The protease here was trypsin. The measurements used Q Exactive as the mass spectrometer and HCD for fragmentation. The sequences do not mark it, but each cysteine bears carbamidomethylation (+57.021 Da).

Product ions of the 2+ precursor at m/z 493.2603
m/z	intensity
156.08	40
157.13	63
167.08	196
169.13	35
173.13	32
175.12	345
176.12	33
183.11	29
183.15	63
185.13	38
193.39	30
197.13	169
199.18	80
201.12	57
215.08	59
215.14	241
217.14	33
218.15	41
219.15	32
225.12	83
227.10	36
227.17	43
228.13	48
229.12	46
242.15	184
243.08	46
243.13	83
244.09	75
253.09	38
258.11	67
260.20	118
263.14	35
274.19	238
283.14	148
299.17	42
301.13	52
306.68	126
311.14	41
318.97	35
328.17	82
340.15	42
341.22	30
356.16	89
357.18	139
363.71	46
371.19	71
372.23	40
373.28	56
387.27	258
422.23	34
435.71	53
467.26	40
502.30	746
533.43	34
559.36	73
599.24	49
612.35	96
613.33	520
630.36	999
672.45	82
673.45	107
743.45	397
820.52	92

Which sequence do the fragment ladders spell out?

The precursor at m/z 493.2603, charge 2+, has a neutral mass of 984.506 Da.

y ladder (C-terminus first), start = water + proton (19.018):
y1 175.12: +156.10 = R
y2 274.19: +99.07 = V
y3 387.27: +113.08 = L/I
y4 502.30: +115.03 = D
y5 630.36: +128.06 = Q
y6 743.45: +113.09 = L/I
Remainder from the last y ion to MH+: 242.06 = an unread stretch

With a proton (1.007) as the starting point, the b ladder from the N-terminus reads:
b(n) 243.08: +242.07 = an unread stretch
b(n) 356.16: +113.08 = L/I
b(n) 599.24: +243.08 = a gap consistent with D + Q, or E + N
What is left from the last b ion to MH+ less water: 368.26 = an unread stretch

Partial sequence: <242.07>LQDLVR. Mass does not tell L from I, so L stands for either.

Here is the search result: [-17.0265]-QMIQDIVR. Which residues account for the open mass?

242.07 = [-17.0265]-QM (calculated 242.073)
Whole peptide: calculated 984.506 Da, measured 984.506.

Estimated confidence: confident
Peak assignments:
| m/z | ion |
|---|---|
| 175.12 | y(1) |
| 201.12 | internal DI-28 |
| 215.08 | a(2) |
| 229.12 | internal DI |
| 242.15 | internal IQ |
| 243.08 | b(2) |
| 244.09 | internal QD |
| 274.19 | y(2) |
| 306.68 | y(5)-18(2+) |
| 328.17 | a(3) |
| 356.16 | b(3) |
| 357.18 | internal IQD |
| 363.71 | y(6)-17(2+) |
| 372.23 | y(6)(2+) |
| 387.27 | y(3) |
| 502.30 | y(4) |
| 599.24 | b(5) |
| 612.35 | y(5)-18 |
| 613.33 | y(5)-17 |
| 630.36 | y(5) |
| 743.45 | y(6) |